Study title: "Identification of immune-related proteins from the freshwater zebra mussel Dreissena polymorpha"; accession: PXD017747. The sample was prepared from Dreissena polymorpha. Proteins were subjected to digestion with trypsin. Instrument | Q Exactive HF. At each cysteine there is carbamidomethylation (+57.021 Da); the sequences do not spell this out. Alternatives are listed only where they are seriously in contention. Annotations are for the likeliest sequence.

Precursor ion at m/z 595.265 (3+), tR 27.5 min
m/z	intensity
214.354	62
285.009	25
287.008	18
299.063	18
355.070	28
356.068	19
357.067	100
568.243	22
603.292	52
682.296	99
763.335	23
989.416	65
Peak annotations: 603.292 (y6); 763.335 (y7); 989.416 (y9); 568.243 (b5); 682.296 (b6)
Rank 1: HSQSQNLPECPGGMNK (90%)
Monoisotopic mass: 1782.7778 Da
Cleavages seen: 5 of 15
Taxon: Dreissena polymorpha
Neutral mass: 1782.773 Da
Residues the ladder does not order: H1-Q5, P8-E9, P11-K16